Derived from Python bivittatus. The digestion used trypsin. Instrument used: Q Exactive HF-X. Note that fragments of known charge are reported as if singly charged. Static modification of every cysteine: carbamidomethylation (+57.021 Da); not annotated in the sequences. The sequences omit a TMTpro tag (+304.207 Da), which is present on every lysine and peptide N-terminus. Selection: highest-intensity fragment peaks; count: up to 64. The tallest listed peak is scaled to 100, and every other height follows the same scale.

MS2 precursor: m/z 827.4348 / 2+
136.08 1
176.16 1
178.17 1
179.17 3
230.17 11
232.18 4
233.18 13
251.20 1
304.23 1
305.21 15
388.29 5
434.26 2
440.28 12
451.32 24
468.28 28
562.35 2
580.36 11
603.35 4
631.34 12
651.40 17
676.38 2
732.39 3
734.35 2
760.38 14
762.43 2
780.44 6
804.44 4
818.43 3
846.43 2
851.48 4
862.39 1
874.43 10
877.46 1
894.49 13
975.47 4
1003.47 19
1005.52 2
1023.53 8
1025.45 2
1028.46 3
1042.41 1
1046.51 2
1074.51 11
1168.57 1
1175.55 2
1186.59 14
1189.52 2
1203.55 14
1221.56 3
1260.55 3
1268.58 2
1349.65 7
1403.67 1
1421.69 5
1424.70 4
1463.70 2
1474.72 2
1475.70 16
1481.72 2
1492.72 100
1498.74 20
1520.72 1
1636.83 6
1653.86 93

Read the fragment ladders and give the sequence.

The neutral mass of the precursor (m/z 827.4348, 2+) is 1652.855 Da.

Series: y; read from: C-terminus; start: water plus a proton (19.018):
y1 451.32: +432.30 = K(+304.21)
y2 580.36: +129.04 = E
y3 651.40: +71.04 = A
y4 780.44: +129.04 = E
y5 894.49: +114.05 = N
y6 1023.53: +129.04 = E
y7 1186.59: +163.06 = Y
Final y -> MH+: 467.27 = Y with the terminal +304.21

Here is the b series, read from the N-terminus and starting from a proton (1.007):
b1 468.28: +467.27 = Y with the terminal +304.21
b2 631.34: +163.06 = Y
b3 760.38: +129.04 = E
b4 874.43: +114.05 = N
b5 1003.47: +129.04 = E
b6 1074.51: +71.04 = A
b7 1203.55: +129.04 = E
What remains between the final b ion and the whole peptide (MH+, less water)? 432.30 = K(+304.21)

The assignment is YYENEAEK, and calculation gives its mass as 1652.854 Da.

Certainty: 99%
Matched peaks: {"y1": 451.32, "y2": 580.36, "y3": 651.40, "y4": 780.44, "y5": 894.49, "y6": 1023.53, "y7": 1186.59, "b1": 468.28, "b2": 631.34, "b3": 760.38, "b4": 874.43, "b5": 1003.47, "b6": 1074.51, "b7": 1203.55, "y2-H2O": 562.35, "y4-H2O": 762.43, "y5-NH3": 877.46, "y6-H2O": 1005.52, "y7-H2O": 1168.57, "a1": 440.28, "a2": 603.35, "a3": 732.39, "a4": 846.43, "a5": 975.47, "a6": 1046.51, "a7": 1175.55, "parent-H2O++": 818.43, "parent": 1653.86, "Imm-Y": 136.08, "intact tag": 305.21}